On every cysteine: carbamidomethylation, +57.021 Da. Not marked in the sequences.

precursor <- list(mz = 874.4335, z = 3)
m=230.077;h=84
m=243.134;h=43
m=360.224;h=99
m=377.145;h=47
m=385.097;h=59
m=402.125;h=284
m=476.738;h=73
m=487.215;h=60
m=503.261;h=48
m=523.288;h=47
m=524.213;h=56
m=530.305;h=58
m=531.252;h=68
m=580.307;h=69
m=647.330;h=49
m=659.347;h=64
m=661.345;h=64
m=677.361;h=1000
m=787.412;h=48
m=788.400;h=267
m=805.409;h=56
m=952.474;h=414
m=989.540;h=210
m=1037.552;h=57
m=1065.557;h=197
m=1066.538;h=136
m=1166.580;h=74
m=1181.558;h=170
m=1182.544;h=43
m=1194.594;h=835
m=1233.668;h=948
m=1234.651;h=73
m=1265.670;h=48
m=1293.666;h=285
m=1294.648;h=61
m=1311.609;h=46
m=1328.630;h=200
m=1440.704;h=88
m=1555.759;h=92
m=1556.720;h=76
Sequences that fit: {"RLPYMQYLEVFDNFQPGYGGVK": "high, 95%"}
Molecular formula: C123H177N29O33S | Monoisotopic mass: 2620.2784 Da | Cleavages seen: 13 of 21 | Order taken from the database: R1-Y4, Q6-Y7, N13-F14, G19-K22
Peaks accounted for:
m/z 360.224: y4
m/z 523.288: y5
m/z 580.307: y6
m/z 677.361: y7
m/z 805.409: y8
m/z 1066.538: y10
m/z 1181.558: y11
m/z 1328.630: y12
m/z 1556.720: y14
m/z 530.305: b4
m/z 661.345: b5
m/z 952.474: b7
m/z 476.738: b7^2+
m/z 1065.557: b8
m/z 1194.594: b9
m/z 1293.666: b10
m/z 647.330: b10^2+
m/z 1555.759: b12
m/z 788.400: y8-NH3
m/z 1311.609: y12-NH3
m/z 1037.552: a8
m/z 1265.670: a10
m/z 230.077: int. DN
m/z 243.134: int. LE
m/z 377.145: int. FDN
m/z 524.213: int. FDNF
m/z 531.252: int. PGYGGV

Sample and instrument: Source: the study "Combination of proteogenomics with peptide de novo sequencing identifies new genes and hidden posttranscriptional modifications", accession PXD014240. Material from Sordaria macrospora was analysed. The sample: strain: R19027 (wild type); genotype: wild type; genome: PRJNA391581; material: mycelium; time: 7 days; medium: BMM liquid medium; method: trypsin digestion, pH 8. Digest: trypsin.